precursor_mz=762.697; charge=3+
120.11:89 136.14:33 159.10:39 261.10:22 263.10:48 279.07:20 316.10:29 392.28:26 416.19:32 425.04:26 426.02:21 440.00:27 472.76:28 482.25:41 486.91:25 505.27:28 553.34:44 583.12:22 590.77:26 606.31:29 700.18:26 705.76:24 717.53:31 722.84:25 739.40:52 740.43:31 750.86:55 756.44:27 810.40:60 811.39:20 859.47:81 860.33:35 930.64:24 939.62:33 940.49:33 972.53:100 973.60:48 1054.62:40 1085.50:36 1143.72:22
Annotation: imm(F) = 120.11, imm(Y) = 136.14, imm(W) = 159.10, y2-NH3 = 261.10, y4 = 482.25, b8²⁺ = 486.91, y5 = 553.34, y6 = 739.40, y6 13C = 740.43, y7 = 810.40, y7 13C = 811.39, b7 = 859.47, b7 13C = 860.33, y8 = 939.62, b8 = 972.53, b8 13C = 973.60, y9 = 1054.62, b9 = 1085.50
Match: IGHLC(cam)DYILFDEAWAGFMK
Match confidence: high, 99%
Modifications: carbamidomethylation on C5
Molecular formula: C107H152N24O28S2
Calculated mass: 2285.0649 Da
Intensity explained: 57%
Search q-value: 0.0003
Precursor neutral mass: 2285.069 Da

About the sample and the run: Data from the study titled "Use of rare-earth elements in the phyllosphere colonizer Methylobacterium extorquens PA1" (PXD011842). Sample species: Methylorubrum extorquens PA1. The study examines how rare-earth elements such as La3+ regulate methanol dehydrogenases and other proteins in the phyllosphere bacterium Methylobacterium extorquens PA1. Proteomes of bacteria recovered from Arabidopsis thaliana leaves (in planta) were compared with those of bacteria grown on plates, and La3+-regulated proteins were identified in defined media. For digestion, trypsin was used. Recorded with HCD fragmentation (instrument: Orbitrap Fusion). Fragments were measured at unit resolution, so match them within 0.5 m/z.